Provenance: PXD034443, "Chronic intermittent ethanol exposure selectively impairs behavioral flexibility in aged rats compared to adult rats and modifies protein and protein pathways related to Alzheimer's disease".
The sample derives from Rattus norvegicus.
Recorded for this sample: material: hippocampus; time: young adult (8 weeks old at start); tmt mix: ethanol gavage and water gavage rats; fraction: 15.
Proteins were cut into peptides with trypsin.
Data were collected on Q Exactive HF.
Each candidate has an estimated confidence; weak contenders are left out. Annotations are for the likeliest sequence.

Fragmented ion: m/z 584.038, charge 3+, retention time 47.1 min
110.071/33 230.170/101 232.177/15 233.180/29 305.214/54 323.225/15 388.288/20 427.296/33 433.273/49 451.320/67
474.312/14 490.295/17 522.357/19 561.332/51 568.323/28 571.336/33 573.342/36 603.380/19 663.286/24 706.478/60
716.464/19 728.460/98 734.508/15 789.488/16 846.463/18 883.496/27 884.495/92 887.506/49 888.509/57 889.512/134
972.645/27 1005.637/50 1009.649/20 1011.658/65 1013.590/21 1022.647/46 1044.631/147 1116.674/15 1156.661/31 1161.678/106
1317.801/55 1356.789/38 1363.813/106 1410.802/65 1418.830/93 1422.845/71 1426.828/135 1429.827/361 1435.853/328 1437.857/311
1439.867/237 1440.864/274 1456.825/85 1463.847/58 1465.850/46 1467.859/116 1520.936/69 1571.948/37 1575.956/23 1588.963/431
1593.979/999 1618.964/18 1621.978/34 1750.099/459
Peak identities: parent (1750.099) | b4 (1044.631) | y1 (451.320) | y4 (706.478) | whole tag (305.214) | y7 (1013.590) | y2 (522.357)
Shortlist:
#1 [+304.2071]-K[+304.2071]VADALAK[+304.2071] with a sodium ion in place of a proton (+21.982 Da); the site is not settled (low, 40%)